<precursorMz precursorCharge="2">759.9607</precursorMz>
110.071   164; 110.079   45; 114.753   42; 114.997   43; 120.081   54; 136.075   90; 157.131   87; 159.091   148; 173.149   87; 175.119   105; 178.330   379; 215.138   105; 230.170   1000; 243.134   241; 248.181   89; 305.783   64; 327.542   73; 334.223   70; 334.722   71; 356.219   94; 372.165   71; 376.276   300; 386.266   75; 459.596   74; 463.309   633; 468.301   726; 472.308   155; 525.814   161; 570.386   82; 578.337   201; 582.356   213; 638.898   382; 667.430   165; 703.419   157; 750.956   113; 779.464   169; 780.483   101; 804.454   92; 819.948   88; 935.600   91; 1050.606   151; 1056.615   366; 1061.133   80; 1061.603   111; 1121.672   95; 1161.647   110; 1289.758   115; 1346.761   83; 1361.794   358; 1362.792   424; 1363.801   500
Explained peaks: y1 376.276, y2 463.309, y3 578.337, y4 935.600, y4^2 468.301, y5^2 525.814, y6^2 582.356, y7^2 638.898, y8^2 703.419, b2 243.134, b3 356.219, b7 1056.615, a2 215.138, precursor-18^2 750.956, tag ion 230.170
Candidate: LEIIDK[TMT6plex]DSK[TMT6plex]
ID confidence: 0.99
Modifications: a TMT 6/10/11-plex tag on K6 and a TMT 6/10/11-plex tag on K9; Formula: C62[13C]8H121N13[15N]2O21; Calculated mass: 1517.9071 Da; Mass error: -0.1 ppm; Explained intensity: 50%; Bonds covered: 8 of 8; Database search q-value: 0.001; Protein: Mitochondrial disaggregase (CLPB, Q9H078); Precursor neutral mass: 1517.907 Da; Stretches of unproven order: none

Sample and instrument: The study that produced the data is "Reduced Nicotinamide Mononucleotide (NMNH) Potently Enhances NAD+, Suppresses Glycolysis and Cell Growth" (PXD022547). Sample from Homo sapiens. The digest was prepared with trypsin. Note that the data were acquired on Orbitrap Fusion Lumos with HCD fragmentation.